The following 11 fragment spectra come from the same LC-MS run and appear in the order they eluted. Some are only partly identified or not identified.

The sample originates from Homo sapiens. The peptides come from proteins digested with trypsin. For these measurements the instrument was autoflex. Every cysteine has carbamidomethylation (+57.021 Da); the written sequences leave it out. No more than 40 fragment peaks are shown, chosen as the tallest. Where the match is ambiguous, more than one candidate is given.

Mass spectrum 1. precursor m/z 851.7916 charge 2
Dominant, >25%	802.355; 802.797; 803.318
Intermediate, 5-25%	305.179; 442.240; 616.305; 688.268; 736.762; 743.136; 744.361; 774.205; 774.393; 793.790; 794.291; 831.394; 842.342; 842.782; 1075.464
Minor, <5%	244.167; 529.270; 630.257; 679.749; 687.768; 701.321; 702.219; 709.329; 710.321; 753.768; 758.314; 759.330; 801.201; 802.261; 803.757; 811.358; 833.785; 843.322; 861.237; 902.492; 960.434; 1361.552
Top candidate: DDDS(ph)DDESQSSHTGK
Confidence in the match: confident, 99%
Could also be: n/a
Peak identities:
y3	305.179
y4	442.240
y5	529.270
y6	616.305
y12-98(2+)	630.257
y13-98(2+)	687.768
y13(2+)	736.762
b6	743.136
y7	744.361
b7-98	774.205
precursor-98(2+)	802.797
y8	831.394
precursor-18(2+)	842.782
b8-98	861.237
y9	960.434
y10	1075.464

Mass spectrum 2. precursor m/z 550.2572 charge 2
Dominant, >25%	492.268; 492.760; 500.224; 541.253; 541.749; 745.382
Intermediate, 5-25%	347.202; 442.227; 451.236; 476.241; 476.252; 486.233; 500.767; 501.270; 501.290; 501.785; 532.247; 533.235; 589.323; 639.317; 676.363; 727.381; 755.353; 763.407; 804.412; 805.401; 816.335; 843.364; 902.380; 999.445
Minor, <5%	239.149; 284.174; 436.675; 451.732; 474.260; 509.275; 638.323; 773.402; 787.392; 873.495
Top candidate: QKS(ph)SLEATR
Confidence in the match: fairly confident, 95%
Could also be: n/a
Peak identities:
b2-18	239.149
y3	347.202
y4	476.252
y8(2+)	486.233
precursor-98(2+)	501.270
precursor-18(2+)	541.253
precursor-17(2+)	541.749
y5	589.323
y6	676.363
y7-98	745.382
y7	843.364
y8-98	873.495

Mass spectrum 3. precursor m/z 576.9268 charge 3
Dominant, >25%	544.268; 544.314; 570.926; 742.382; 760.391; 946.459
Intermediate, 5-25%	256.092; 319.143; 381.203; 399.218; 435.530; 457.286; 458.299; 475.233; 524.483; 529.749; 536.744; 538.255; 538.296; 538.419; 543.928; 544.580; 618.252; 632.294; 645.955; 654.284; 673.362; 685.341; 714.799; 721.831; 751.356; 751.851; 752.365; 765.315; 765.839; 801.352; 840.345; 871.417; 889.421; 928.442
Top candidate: KS(ph)LGSTEGESESRPGK
Confidence in the match: fairly confident, 90%
Could also be: KSLGS(ph)TEGESESRPGK (doubtful, 5%)
Positional isomers that this scan does not fully resolve.
Peak identities, taking the likeliest candidate:
y4	457.286
y10-17(2+)	529.749
y10(2+)	538.255
precursor-98(3+)	544.268
y5	544.314
precursor-18(3+)	570.926
y12(2+)	632.294
b6	654.284
y6	673.362
b7-98	685.341
b13(2+)	714.799
b8-98	742.382
y15-98(2+)	751.851
y7	760.391
b7-18	765.315
b8	840.345
b9-98	871.417
y8	889.421
y9-18	928.442
y9	946.459

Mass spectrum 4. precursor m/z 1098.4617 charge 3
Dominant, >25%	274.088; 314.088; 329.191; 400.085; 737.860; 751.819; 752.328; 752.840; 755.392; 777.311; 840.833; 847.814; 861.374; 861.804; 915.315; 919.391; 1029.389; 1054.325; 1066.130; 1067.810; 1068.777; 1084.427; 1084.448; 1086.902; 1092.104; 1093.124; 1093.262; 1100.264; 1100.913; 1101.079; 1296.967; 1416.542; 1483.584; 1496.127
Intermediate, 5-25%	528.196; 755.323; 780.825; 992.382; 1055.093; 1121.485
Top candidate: LSLQHTQQNADGQEDGESERNSNSS(ph)GDPGR
Confidence in the match: doubtful, 20%
Could also be: LSLQHTQQNADGQEDGESERNSNS(ph)SGDPGR (doubtful, 20%); LSLQHTQQNADGQEDGESERNS(ph)NSSGDPGR (doubtful, 10%); LSLQHTQQNADGQEDGES(ph)ERNSNSSGDPGR (doubtful, 10%)
Positional isomers that this scan does not fully resolve.
Peak identities, taking the likeliest candidate:
y3	329.191
y14-18(2+)	777.311
y18-17(2+)	992.382
y19(2+)	1029.389
y20(2+)	1086.902

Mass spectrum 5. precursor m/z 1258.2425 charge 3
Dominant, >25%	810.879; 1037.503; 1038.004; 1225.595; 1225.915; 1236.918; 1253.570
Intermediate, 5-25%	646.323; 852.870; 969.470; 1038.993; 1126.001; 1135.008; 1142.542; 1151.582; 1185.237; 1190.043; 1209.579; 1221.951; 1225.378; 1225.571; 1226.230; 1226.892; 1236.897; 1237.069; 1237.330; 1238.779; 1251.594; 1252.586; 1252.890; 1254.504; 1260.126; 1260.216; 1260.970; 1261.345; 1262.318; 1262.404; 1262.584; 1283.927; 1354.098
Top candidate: (ac)-M(ox)EPAPARS(ph)PRPQQDPARPQEPTMPPPETPSEGR
Confidence in the match: tentative, 60%
Could also be: n/a
Peak identities:
y6	646.323
y9	969.470
y19(2+)	1037.503
y19(2+) 13C	1038.004
precursor-98(3+)	1225.595
precursor-64(3+)	1236.918
precursor-17(3+)	1252.586
y23-18(2+)	1262.584
b23(2+)	1354.098

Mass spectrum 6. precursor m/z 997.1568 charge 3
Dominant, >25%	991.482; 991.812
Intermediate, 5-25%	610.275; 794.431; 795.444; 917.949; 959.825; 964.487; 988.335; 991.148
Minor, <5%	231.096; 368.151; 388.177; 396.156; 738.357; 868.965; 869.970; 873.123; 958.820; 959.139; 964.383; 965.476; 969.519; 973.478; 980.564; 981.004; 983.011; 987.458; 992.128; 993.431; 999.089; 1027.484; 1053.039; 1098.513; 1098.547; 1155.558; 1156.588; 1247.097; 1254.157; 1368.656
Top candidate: QQQLEEEAAKPPEPEKPVS(ph)PPPVEQK
Confidence in the match: tentative, 60%
Could also be: n/a
Peak identities:
b3-17	368.151
b5-17	610.275
y7	794.431
y16-98(2+)	868.965
y16(2+)	917.949
precursor-98(3+)	964.487
b17(2+)	965.476
y17-17(2+)	973.478
precursor-18(3+)	991.148
precursor-17(3+)	991.482
precursor-17(3+) 13C	991.812
y19(2+)	1053.039
b19(2+)	1098.513
b10	1155.558
y23-98(2+)	1254.157

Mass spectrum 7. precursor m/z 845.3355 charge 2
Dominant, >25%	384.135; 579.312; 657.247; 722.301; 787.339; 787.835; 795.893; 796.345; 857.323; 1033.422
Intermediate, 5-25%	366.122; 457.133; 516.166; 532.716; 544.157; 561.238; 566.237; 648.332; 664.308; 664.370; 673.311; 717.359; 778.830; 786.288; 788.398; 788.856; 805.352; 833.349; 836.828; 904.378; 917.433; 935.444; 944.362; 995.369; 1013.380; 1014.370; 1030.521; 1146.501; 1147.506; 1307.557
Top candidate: DMHCLEASS(ph)PTFSK
Confidence in the match: confident, 98%
Could also be: n/a
Peak identities:
b3-18	366.122
b3	384.135
a4	516.166
b4	544.157
y5	579.312
y6-98	648.332
b5	657.247
y12-98(2+)	673.311
y12(2+)	722.301
y13-18(2+)	778.830
b6	786.288
y13(2+)	787.835
precursor-98(2+)	796.345
y7	833.349
precursor-17(2+)	836.828
b7	857.323
y8	904.378
y9-98	935.444
b8	944.362
b9-98	1013.380
y9	1033.422
y10	1146.501
y10 13C	1147.506

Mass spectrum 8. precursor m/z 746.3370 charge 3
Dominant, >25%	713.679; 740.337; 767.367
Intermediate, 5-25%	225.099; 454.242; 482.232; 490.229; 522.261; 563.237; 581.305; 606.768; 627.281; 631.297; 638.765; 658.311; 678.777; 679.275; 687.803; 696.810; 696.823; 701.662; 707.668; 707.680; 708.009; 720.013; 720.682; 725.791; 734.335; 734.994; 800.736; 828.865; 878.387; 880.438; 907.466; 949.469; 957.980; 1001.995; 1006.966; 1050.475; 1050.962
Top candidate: HSSGIVADLSEQS(ph)LKDGEER
Confidence in the match: leaning, 75%
Could also be: HSSGIVADLS(ph)EQSLKDGEER (doubtful, 15%)
Positional isomers that this scan does not fully resolve.
Peak identities, taking the likeliest candidate:
b2	225.099
a5	454.242
b5	482.232
y4	490.229
y9-98(2+)	522.261
b6	581.305
y11(2+)	679.275
precursor-98(3+)	713.679
precursor-18(3+)	740.337
b8	767.367
y14(2+)	828.865
y15(2+)	878.387
b9	880.438
b10-18	949.469
y18-98(2+)	957.980
y18(2+)	1006.966
y19(2+)	1050.475

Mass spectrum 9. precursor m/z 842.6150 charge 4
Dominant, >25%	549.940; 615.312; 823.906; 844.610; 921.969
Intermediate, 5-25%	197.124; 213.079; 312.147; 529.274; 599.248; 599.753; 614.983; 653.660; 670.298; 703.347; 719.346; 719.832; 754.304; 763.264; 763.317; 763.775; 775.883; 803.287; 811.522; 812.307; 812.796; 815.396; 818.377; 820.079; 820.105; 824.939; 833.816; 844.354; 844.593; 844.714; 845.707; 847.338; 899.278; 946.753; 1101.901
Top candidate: T(ph)PPGPPPPDDDEDDPVPLPVSGDKEEDAPHR
Confidence in the match: tentative, 60%
Could also be: n/a
Peak identities:
b6-98	529.274
y17(3+)	614.983
y15-17(2+)	815.396
y15(2+)	823.906
y17(2+)	921.969
y26(3+)	946.753

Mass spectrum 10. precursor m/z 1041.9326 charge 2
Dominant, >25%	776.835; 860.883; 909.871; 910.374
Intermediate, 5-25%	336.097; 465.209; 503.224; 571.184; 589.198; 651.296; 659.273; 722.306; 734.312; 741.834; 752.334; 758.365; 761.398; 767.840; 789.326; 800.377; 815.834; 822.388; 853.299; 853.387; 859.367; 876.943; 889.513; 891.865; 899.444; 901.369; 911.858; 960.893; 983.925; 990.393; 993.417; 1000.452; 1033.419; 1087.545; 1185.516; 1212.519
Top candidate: YTPAS(ph)PSSPDFTTWSCAK
Confidence in the match: tentative, 55%
Could also be: YTPASPSS(ph)PDFTTWSCAK (doubtful, 25%); YTPASPS(ph)SPDFTTWSCAK (doubtful, 10%)
Positional isomers that this scan does not fully resolve.
Peak identities, taking the likeliest candidate:
internal PAS(ph)	336.097
y4	465.209
y5	651.296
y6	752.334
y14-98(2+)	776.835
b8-18	853.299
y7	853.387
y16-98(2+)	860.883
y16-17(2+)	901.369
y16(2+)	909.871
y16(2+) 13C	910.374
y8	1000.452
precursor-17(2+)	1033.419
y10	1212.519

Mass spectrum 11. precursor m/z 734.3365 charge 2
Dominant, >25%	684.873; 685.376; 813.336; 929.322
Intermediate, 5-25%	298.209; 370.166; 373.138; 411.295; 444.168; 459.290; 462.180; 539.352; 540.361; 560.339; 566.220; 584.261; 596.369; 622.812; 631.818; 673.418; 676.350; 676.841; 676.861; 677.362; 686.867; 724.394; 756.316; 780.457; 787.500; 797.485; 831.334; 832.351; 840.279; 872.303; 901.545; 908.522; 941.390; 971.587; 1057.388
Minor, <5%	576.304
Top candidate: ALLLQGPSQSS(ph)SEA
Confidence in the match: tentative, 40%
Could also be: ALLLQGPSQS(ph)SSEA (doubtful, 30%); ALLLQGPSQSSS(ph)EA (doubtful, 15%)
Positional isomers that this scan does not fully resolve.
Peak identities, taking the likeliest candidate:
b3	298.209
b4	411.295
y5-98	462.180
b5	539.352
b6	596.369
b8	780.457
y9-98	831.334
y8	872.303
b9	908.522
y9	929.322
y10	1057.388